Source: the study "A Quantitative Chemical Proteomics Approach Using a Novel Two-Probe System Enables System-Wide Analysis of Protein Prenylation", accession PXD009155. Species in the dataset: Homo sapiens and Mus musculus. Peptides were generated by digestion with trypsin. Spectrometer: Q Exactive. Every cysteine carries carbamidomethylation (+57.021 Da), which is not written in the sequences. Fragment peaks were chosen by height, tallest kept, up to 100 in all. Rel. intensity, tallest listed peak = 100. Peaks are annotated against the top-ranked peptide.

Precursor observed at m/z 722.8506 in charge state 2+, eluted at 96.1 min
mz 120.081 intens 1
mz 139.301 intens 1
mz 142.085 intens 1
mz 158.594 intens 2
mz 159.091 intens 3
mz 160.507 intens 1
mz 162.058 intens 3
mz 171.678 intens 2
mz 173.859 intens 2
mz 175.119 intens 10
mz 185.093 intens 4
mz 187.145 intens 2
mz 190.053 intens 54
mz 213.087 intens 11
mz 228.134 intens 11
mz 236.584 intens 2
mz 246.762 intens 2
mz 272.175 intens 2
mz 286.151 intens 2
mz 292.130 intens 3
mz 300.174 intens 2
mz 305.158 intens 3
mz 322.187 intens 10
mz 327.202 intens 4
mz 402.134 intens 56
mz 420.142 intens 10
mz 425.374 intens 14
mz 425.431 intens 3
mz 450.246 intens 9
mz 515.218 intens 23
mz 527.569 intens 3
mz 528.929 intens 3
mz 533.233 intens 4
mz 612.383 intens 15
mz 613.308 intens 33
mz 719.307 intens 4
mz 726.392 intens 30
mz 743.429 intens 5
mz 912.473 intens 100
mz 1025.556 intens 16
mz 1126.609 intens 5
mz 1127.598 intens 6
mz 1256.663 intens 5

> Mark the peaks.
175.119 → y1 +R
322.187 → y2 +F
450.246 → y3 +Q
613.308 → y4 +Y
726.392 → y5 +I
912.473 → y6 +W
1025.556 → y7 +I
1126.609 → y8 +T
190.053 → b1 +[Acetyl]-M[Oxidation]
420.142 → b3 +ET
533.233 → b4 +I
719.307 → b5 +W
305.158 → y2-NH3
402.134 → b3-H2O
515.218 → b4-H2O
162.058 → a1
292.130 → YQ internal
120.081 → imm F
159.091 → imm W

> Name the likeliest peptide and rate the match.
[Acetyl]-M[Oxidation]ETIWIYQFR
Match probability: 99%

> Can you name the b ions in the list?
b1, b3, b4 and b5.

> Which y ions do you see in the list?
y1, y2, y3, y4, y5, y6, y7 and y8.